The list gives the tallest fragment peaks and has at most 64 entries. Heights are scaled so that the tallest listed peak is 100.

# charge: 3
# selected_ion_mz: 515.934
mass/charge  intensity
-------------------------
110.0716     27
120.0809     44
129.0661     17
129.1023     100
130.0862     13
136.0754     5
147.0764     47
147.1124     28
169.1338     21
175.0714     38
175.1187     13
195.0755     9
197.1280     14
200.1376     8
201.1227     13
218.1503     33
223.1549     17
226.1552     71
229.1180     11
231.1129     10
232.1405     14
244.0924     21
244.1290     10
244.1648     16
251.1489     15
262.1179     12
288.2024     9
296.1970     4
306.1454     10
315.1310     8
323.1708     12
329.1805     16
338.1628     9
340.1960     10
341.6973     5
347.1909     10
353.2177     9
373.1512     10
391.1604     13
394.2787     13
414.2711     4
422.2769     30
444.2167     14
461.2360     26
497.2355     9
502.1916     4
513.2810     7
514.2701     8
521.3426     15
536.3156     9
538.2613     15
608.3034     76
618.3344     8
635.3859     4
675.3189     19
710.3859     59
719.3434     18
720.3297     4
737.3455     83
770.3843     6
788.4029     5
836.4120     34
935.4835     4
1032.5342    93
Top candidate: SSNPKPVVEFNEAK
Assignment confidence: 99%
Other possibilities: n/a
PTMs: none; Calculated mass: 1544.7835 Da; Backbone bonds with an ion: 10 of 13; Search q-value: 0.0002; Source protein: 5-methyltetrahydropteroyltriglutamate--homocysteine S-methyltransferase (BJF96_g7492, A0A2J8FR33); Observed mass: 1544.780 Da; Termini: one end was not made by the enzyme; Stretches of unproven order: N3-K5
Assignments:
  120.0809 immonium F
  129.1023 y1-H2O
  130.0862 y1-NH3
  147.0764 a2
  147.1124 y1
  169.1338 internal PV-CO
  175.0714 b2
  197.1280 internal PV
  200.1376 y2-H2O
  201.1227 y2-NH3
  218.1503 y2
  226.1552 internal PK
  229.1180 internal VE
  244.0924 internal NE
  262.1179 internal FN
  296.1970 internal PVV
  315.1310 internal NEA
  329.1805 y3-H2O
  340.1960 internal NPK
  347.1909 y3
  373.1512 internal EFN-H2O
  391.1604 internal EFN
  422.2769 internal PKPV
  461.2360 y4
  497.2355 b5-NH3
  521.3426 internal PKPVV
  608.3034 y5
  710.3859 b7
  719.3434 y6-H2O
  737.3455 y6
  836.4120 y7
  935.4835 y8
  1032.5342 y9

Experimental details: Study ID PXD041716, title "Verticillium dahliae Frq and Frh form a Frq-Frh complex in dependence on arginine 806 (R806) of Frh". Sample organism: Verticillium dahliae JR2. Recorded for this sample: strain: JR2; material: mycelium; medium: simulated xylem medium; time: 2 days; extract: GFP pull-down eluate. The peptides come from proteins digested with trypsin. Spectrometer: Q Exactive HF. Peaks come from MaxQuant's processed lists, in which most multiply charged fragments are given as 1+.